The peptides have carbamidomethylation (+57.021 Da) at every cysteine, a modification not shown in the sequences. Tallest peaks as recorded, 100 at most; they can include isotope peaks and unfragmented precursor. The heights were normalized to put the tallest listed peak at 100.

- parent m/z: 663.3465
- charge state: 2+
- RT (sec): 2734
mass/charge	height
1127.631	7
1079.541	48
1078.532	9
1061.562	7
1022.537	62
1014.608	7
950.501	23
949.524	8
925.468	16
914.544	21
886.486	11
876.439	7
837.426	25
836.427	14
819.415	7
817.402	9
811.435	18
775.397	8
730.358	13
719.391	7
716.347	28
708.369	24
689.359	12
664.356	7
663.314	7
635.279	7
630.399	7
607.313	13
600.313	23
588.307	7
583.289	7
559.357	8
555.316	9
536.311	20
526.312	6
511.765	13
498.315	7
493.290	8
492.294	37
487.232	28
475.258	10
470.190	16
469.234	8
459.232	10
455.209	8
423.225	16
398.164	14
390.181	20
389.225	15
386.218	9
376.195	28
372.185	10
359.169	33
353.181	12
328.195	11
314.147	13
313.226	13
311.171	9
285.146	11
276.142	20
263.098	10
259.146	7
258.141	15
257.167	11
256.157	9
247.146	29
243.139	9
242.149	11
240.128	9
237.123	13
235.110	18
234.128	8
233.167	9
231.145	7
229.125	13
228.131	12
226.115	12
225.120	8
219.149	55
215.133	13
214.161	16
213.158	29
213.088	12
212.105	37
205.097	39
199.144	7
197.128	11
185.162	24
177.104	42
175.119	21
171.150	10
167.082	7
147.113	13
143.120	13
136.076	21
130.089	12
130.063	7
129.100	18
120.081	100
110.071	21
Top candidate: GFVPNFQLFEK
Estimated probability: 0.95
Molecular formula: C65H92N14O16 | Precursor error: -2.4 ppm | Matched intensity: 29% | Cleavages seen: 7 of 10 | Order not fixed by the main ion series: G1-F2, F6-Q7, F9-E10
Annotated peaks:
- 120.081: imm(F)
- 1022.537: y8
- 177.104: a2
- 205.097: b2
- 359.169: internal PNF
- 487.232: internal PNFQ
- 600.313: internal PNFQL
- 390.181: internal NFQ
- 536.311: y4
- 811.435: y6
- 925.468: y7
- 423.225: y3
- 258.141: y2-H2O
- 147.113: y1
- 511.765: y8++
- 130.089: y1-NH3
- 311.171: internal VPN

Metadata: This sample is of Oryctolagus cuniculus cuniculus origin. Sample details: strain: paternal line R; material: spermatozoa. Peptides were produced with trypsin as the protease. Run on TripleTOF 5600.